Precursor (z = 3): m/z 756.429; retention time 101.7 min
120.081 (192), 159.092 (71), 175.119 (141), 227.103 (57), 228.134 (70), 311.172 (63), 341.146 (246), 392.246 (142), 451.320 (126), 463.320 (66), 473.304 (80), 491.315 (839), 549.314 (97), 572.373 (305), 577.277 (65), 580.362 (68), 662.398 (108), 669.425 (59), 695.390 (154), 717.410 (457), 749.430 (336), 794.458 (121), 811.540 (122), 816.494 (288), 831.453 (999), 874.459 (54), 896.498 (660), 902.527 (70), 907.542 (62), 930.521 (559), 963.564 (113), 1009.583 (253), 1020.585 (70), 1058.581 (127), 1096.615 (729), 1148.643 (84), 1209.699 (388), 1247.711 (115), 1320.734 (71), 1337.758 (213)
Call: (+304.21)-SVPENVQLSLFSINFLR
Conf.: 99%
Monoisotopic mass: 2266.2646 Da; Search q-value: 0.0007; Protein match: FAD-dependent oxidoreductase domain-containing protein 1 (Foxred1, A6JYJ8); Protein positions: 121-137; Protein's organism: Rattus norvegicus; Specificity: one end was not made by the enzyme
Fragment ions: b5 831.453, b2 491.315, y9 1096.615, y7 896.498, b6 930.521, b4 717.410, y10 1209.699, y6 749.430, y8 1009.583, int. PEN 341.146, y11 1337.758, F immonium 120.081, b1 392.246, y1 175.119, b7 1058.581, y5 662.398, y4 549.314, b2-H2O 473.304, y11-NH3 1320.734, a6 902.527, int. VQ 228.134, a2 463.320, int. PE 227.103

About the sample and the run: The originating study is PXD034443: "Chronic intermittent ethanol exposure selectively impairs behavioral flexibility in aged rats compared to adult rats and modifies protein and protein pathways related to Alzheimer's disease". The sample derives from Rattus norvegicus. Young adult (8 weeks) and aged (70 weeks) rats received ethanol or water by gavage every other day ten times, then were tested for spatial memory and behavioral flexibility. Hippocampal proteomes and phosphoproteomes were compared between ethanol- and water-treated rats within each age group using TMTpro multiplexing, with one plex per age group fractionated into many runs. Sample details: material: hippocampus; time: young adult (8 weeks old at start); tmt mix: ethanol gavage and water gavage rats; fraction: 18. The protease here was trypsin. For these measurements the instrument was Q Exactive HF.